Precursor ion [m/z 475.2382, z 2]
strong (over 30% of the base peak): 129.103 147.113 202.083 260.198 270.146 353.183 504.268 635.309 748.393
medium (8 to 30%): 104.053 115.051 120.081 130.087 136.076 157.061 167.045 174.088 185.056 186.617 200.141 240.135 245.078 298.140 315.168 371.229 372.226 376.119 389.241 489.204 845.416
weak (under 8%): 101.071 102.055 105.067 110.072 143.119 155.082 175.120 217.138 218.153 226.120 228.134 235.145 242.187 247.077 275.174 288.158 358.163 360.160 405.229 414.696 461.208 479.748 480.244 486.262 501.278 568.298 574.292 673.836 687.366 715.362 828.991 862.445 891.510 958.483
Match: SNLMDELK [0.99]
PTMs: none
Molecular formula: C39H68N10O15S
Calculated mass: 948.4586 Da
Share of listed intensity explained: 67%
From protein: Signal recognition particle receptor FtsY (ftsY, A0A1M6EKG7)
Protein positions: 199-206
Annotation: [(102.055, "imm E"), (104.053, "imm M"), (129.103, "y1-H2O"), (130.087, "y1-NH3"), (147.113, "y1"), (174.088, "a2"), (185.056, "b2-NH3"), (200.141, "int(NL-CO)"), (202.083, "b2"), (228.134, "int(NL)"), (242.187, "y2-H2O"), (245.078, "int(DE)"), (247.077, "int(MD)"), (260.198, "y2"), (298.140, "b3-NH3"), (315.168, "b3"), (358.163, "int(DEL)"), (360.160, "int(LMD)"), (371.229, "y3-H2O"), (376.119, "int(MDE)"), (389.241, "y3"), (486.262, "y4-H2O"), (489.204, "int(LMDE)"), (504.268, "y4"), (635.309, "y5"), (748.393, "y6"), (845.416, "y7-NH3"), (862.445, "y7")]

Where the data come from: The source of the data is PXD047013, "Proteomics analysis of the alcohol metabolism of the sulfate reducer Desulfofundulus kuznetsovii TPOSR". organism=Desulfofundulus sp. TPOSR. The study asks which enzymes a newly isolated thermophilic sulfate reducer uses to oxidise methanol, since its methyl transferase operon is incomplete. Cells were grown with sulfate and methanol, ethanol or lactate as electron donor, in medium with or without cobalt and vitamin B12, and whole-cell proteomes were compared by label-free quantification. Sample conditions: strain: TPOSR (DSM 110707); genome: GCF_011393055.1; material: cells; treatment: lactate (20 mM) as electron donor; time: mid-exponential phase. Cleaved with trypsin. Fragmentation was carried out by HCD, with Orbitrap Exploris 480 as the instrument.